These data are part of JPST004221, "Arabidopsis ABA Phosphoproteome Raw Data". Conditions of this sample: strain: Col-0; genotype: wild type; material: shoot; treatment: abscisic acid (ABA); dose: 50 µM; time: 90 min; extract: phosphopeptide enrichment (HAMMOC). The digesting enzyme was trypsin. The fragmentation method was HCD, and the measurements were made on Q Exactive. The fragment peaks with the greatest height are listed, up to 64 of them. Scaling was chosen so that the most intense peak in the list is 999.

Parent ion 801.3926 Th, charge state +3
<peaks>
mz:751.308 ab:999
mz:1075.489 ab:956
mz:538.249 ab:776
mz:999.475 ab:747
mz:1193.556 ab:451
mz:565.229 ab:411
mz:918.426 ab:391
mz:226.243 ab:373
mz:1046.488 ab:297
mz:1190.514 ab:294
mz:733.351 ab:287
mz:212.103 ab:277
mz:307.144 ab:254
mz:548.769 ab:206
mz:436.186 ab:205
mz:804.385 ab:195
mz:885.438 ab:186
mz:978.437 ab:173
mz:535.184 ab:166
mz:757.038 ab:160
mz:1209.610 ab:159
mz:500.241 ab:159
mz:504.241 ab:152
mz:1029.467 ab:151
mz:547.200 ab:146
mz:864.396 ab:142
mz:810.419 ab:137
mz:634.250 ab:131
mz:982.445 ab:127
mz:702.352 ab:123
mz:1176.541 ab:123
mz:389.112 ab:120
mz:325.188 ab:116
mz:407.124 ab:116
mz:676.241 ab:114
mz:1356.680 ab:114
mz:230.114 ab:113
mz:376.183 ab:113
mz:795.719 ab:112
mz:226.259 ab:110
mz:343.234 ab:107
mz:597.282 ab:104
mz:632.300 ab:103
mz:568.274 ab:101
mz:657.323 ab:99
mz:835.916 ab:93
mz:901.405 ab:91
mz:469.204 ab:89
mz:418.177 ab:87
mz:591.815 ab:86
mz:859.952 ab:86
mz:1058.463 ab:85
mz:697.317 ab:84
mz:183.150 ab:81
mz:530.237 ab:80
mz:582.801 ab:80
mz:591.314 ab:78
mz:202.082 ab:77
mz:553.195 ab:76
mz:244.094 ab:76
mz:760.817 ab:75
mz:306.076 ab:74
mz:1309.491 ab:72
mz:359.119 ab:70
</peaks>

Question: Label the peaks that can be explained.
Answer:
ion	m/z
b9	999.475
y10	1193.556
y8	918.426
y9	1046.488
y6	733.351
b10²⁺	548.769
y7	804.385
b8	885.438
b11	1209.610
b9²⁺	500.241
y4	504.241
y9-NH3	1029.467
b9-NH3	982.445
y12²⁺	702.352
b3-NH3	325.188
b12	1356.680
y3	376.183
parent-NH3³⁺	795.719
y10²⁺	597.282
y5	632.300
b6	657.323
y8-NH3	901.405

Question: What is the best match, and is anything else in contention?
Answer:
1. KNVEADIDNPLFQNATQQNDK 99%